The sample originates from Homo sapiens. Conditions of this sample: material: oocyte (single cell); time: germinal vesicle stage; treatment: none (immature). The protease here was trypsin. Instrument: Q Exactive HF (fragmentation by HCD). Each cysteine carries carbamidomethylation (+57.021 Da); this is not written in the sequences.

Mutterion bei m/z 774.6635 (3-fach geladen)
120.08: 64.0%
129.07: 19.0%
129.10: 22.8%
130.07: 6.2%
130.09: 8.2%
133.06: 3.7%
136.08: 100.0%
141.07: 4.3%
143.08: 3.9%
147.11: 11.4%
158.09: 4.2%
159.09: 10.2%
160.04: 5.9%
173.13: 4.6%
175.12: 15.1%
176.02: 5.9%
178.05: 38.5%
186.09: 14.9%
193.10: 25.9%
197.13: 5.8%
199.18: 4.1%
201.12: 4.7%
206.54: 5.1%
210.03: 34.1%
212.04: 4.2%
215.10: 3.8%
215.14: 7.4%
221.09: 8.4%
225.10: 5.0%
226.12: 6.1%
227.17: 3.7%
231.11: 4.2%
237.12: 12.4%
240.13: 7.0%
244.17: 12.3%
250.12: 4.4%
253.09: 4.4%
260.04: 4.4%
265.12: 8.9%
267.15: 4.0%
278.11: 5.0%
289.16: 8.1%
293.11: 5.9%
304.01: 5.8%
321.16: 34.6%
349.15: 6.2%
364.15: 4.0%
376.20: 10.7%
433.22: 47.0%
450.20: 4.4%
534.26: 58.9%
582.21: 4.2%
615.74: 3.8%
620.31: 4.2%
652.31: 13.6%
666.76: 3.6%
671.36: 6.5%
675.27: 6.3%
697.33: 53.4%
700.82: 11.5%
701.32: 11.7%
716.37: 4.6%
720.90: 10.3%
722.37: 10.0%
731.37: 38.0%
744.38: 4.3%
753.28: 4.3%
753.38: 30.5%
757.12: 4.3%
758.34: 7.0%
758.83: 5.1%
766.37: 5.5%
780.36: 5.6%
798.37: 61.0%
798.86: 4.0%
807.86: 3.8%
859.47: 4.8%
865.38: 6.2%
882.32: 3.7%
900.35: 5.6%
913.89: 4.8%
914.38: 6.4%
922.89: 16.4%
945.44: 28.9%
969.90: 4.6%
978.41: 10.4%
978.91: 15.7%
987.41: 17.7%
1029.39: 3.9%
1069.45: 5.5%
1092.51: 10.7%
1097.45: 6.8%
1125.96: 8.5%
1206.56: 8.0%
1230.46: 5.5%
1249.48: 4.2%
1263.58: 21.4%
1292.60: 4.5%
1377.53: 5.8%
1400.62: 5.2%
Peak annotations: y1+ 175.12 | y3+ 289.16 | y4+ 376.20 | y5+ 433.22 | y6+ 534.26 | y7+ 697.33 | y8+ 798.37 | y9+ 945.44 | y10+ 1092.51 | y11+ 1206.56 | y12+ 1263.58 | y13+ 1400.62 | y13++ 700.82 | y14++ 758.34 | y15++ 807.86 | y16++ 865.38 | y17++ 922.89 | y18++ 987.41 | y20++ 1097.45 | y21++ 1125.96 | b2+ 129.07 | b3+ 186.09 | b4+ 349.15 | b12+ 1230.46 | b12++ 615.74 | b13+ 1377.53 | y8-H2O+ 780.36 | y15-H2O++ 798.86 | y17-H2O++ 913.89 | y17-NH3++ 914.38 | y18-H2O++ 978.41 | y18-NH3++ 978.91 | a3+ 158.09 | a4+ 321.16 | int(GY-CO) 193.10 | int(DV) 215.10 | int(GY) 221.09 | int(DH-CO) 225.10 | int(TY-CO) 237.12 | int(DH) 253.09 | int(TY) 265.12 | int(GGY) 278.11 | int(YE) 293.11 | imm(F) 120.08 | imm(Y) 136.08 | y13++ M+1 701.32
Top hit: AGGYEDDVDHGNFFTYTGSGGR - 99%
Calculated mass: 2320.9621 Da; Matched intensity: 64%; Bond coverage: 20 of 21; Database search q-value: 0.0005; Taxon: Homo sapiens; Peptide ends: one end was not made by the enzyme